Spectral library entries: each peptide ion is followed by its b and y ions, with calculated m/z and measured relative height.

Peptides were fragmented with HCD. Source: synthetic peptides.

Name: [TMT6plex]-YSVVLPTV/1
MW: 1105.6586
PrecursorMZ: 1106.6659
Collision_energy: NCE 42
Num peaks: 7
219.13 30 y2
316.19 30 y3
393.23 360 b1
480.27 999 b2
579.33 619 b3
678.40 200 b4
791.49 10 b5

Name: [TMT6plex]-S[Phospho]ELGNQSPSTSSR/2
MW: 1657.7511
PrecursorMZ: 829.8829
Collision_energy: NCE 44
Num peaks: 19
175.12 999 y1
262.15 300 y2
349.18 260 y3
397.17 290 b1
450.23 180 y4
482.23 30 y9++
526.21 120 b2
537.26 100 y5
634.32 649 y6
639.30 110 b3
696.32 70 b4
721.35 300 y7
810.36 60 b5
849.41 120 y8
938.42 30 b6
963.45 70 y9
1020.47 260 y10
1133.55 200 y11
1262.60 70 y12

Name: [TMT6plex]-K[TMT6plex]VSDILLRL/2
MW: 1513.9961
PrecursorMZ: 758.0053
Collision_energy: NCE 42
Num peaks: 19
288.20 90 y2
401.29 50 y3
444.78 999 b4++
501.32 360 b5++
514.37 340 y4
557.87 340 b6++
587.43 150 b1
614.41 100 b7++
627.46 490 y5
686.50 40 b2
692.46 50 b8++
742.48 20 y6
773.53 30 b3
829.51 30 y7
888.56 380 b4
928.58 50 y8
1001.64 80 b5
1114.72 60 b6
1227.81 60 b7

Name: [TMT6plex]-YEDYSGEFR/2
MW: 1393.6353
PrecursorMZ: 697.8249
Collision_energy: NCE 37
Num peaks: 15
175.12 569 y1
322.19 999 y2
393.23 220 b1
451.23 20 y3
508.25 60 y4
522.28 210 b2
595.28 80 y5
637.30 869 b3
758.35 749 y6
800.37 190 b4
873.37 150 y7
887.40 140 b5
944.42 260 b6
1002.42 130 y8
1073.46 310 b7

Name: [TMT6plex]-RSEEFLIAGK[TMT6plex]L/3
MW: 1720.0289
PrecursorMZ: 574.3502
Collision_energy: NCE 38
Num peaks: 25
132.10 20 y1
193.64 10 b1++
237.16 10 b2++
301.68 60 b3++
309.21 10 y4++
365.75 10 y5++
366.20 350 b4++
386.27 10 b1
439.73 480 b5++
489.36 90 y2
496.27 789 b6++
546.38 579 y3
552.82 340 b7++
588.33 110 b8++
602.35 20 b3
616.85 40 b9++
617.42 999 y4
730.50 300 y5
731.39 90 b4
843.59 50 y6
878.46 210 b5
990.65 30 y7
991.54 250 b6
1104.63 30 b7
1175.66 10 b8

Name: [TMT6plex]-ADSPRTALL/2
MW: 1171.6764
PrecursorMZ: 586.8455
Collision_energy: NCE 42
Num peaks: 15
132.10 80 y1
245.19 140 y2
301.21 260 b1
378.71 300 b5++
416.23 999 b2
429.24 90 b6++
464.76 120 b7++
503.27 719 b3
521.30 100 b8++
573.37 30 y5
600.32 40 b4
670.42 150 y6
757.46 969 y7
857.47 20 b6
872.48 90 y8

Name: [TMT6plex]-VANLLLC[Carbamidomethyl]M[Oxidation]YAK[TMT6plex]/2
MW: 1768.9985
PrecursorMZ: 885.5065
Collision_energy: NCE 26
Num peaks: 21
329.24 739 b1
376.28 659 y1
400.28 420 b2
447.31 340 y2
459.22 20 y5++
514.32 430 b3
610.38 280 y3
627.40 719 b4
721.39 40 y10++
740.49 999 b5
757.41 170 y4
917.44 599 y5
1013.60 240 b7
1030.53 559 y6
1143.61 420 y7
1160.64 110 b8
1256.69 150 y8
1323.70 140 b9
1370.74 180 y9
1394.74 230 b10
1441.77 380 y10

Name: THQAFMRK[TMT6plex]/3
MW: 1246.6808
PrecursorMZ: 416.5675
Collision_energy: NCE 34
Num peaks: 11
239.11 300 b2
266.69 10 y2++
332.21 30 y3++
367.17 40 b3
376.28 240 y1
405.75 50 y4++
438.21 20 b4
441.27 330 y5++
505.29 999 y6++
573.82 70 y7++
810.49 10 y4

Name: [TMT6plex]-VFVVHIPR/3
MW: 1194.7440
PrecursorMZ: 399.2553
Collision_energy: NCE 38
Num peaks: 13
175.12 350 y1
261.66 200 y4++
272.17 609 y2
311.20 10 y5++
329.24 599 b1
385.26 290 y3
476.31 999 b2
522.31 370 y4
575.38 559 b3
621.38 80 y5
674.44 170 b4
720.45 10 y6
867.52 20 y7

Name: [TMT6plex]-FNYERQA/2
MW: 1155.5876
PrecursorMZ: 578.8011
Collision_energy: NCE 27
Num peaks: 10
218.11 70 y2
374.21 330 y3
377.24 160 b1
470.25 999 b5++
491.28 170 b2
534.28 350 b6++
654.34 280 b3
666.32 60 y5
780.36 150 y6
783.39 500 b4

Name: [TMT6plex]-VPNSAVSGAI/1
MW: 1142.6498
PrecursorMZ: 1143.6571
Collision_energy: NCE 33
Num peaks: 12
329.24 999 b1
347.19 30 y4
426.29 30 b2
446.26 20 y5
540.33 110 b3
627.37 160 b4
698.40 390 b5
797.47 300 b6
815.43 320 y9
884.50 130 b7
941.53 100 b8
1012.56 120 b9